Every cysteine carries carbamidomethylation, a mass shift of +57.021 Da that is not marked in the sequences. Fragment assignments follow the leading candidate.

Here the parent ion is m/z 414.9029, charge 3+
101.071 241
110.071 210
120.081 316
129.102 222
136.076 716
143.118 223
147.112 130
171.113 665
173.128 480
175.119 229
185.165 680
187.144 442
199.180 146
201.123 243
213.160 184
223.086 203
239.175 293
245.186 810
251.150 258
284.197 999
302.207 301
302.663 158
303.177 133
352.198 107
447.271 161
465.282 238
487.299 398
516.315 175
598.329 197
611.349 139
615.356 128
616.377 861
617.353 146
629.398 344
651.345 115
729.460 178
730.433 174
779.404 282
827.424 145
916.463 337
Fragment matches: 175.119 [y(1)], 303.177 [y(2)], 487.299 [y(4)], 615.356 [y(5)], 251.150 [b(2)], 352.198 [b(3)], 465.282 [b(4)], 598.329 [y(5)-NH3], 447.271 [b(4)-H2O], 101.071 [imm Q], 110.071 [imm H], 136.076 [imm Y]
Possible peptides: {"HLTIYQAIQR": 0.99}
Chemical formula: C56H91N17O15 | Calculated monoisotopic mass: 1241.6881 Da | Error: -1.0 ppm | Intensity explained: 24% | Bonds covered: 7 of 9 | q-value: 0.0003 | Neutral mass: 1241.687 Da

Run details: This sample is of Nicotiana benthamiana origin. Conditions of this sample: material: leaf nuclear fractions and isolated Cajal bodies; extract: fluorescence-activated sorted nuclei and particles, crosslink reversed; method: label-free, Orbitrap Exploris 480, top20 HCD; pooled peak list. The sample was digested using trypsin. Charge deconvolution was applied to those fragments whose charge was readable.